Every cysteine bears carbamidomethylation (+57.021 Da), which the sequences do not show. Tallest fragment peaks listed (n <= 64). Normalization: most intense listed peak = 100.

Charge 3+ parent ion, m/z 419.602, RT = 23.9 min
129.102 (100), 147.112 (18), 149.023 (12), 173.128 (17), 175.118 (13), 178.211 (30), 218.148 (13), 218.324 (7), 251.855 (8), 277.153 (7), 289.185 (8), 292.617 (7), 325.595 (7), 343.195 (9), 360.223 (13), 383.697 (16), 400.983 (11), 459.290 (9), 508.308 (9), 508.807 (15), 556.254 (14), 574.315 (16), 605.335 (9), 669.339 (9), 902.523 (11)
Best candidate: IKLSIKDVAAAK [almost certain, 99%]
Elemental formula: C57H105N15O16
Calculated monoisotopic mass: 1255.7864 Da
Share of listed intensity explained: 53%
Backbone bonds with an ion: 8 of 11
Observed mass: 1255.784 Da
Order not fixed by the main ion series: I1-K2, S4-K6
Peak labels:
  129.102 y1-H2O
  147.112 y1
  574.315 y6
  360.223 y4
  218.148 y2
  902.523 y9
  343.195 y4-NH3
  508.308 y10++
  459.290 y5
  289.185 y3

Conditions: Peptides were produced with trypsin as the protease. Fragment spectra were generated by HCD and measured on Orbitrap Fusion Lumos.